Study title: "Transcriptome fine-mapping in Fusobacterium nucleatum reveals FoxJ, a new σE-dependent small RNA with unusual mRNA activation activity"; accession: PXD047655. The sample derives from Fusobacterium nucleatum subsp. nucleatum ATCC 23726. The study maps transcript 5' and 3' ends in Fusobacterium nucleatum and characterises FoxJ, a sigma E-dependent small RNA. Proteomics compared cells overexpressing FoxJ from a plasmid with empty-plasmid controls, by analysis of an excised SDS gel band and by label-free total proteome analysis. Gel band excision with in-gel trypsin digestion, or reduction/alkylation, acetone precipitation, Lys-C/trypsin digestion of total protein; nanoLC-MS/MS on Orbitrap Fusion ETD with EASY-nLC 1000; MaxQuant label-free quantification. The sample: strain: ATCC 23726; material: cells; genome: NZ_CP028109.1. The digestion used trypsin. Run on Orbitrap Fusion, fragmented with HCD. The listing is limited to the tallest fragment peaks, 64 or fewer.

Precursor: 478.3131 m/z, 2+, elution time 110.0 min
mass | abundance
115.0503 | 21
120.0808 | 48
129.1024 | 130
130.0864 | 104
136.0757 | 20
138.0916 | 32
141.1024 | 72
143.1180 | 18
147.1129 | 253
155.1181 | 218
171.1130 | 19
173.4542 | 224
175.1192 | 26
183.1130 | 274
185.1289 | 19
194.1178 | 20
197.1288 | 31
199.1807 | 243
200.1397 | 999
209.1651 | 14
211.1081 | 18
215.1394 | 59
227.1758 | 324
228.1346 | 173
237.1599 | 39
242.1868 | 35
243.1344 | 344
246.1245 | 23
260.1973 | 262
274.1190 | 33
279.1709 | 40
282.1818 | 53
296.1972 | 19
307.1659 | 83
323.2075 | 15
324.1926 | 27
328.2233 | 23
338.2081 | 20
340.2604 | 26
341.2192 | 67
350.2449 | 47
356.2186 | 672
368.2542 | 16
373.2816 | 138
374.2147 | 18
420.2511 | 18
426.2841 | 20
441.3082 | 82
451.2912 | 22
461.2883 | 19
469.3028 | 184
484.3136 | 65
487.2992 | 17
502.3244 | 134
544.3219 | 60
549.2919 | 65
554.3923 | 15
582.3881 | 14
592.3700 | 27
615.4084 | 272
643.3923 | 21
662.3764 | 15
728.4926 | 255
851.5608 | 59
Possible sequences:
1. NLLLEIIK (0.40)
2. NIILELIK (0.40)
3. NIILELLK (0.15)
Measured neutral mass: 954.612 Da
Peak identities, assuming the first: y1-H2O (129.10); y1-NH3 (130.09); y1 (147.11); internal LL-CO (199.18); a2 (200.14); b2-NH3 (211.11); internal LE-CO (215.14); internal LL (227.18); b2 (228.13); y2-H2O (242.19); internal LE (243.13); y2 (260.20); b3-H2O (323.21); b3-NH3 (324.19); internal LLE-H2O (338.21); internal LLL (340.26); b3 (341.22); internal LLE (356.22); y3 (373.28); internal LLLE (469.30); y4-H2O (484.31); y4 (502.32); y5 (615.41); y6 (728.49)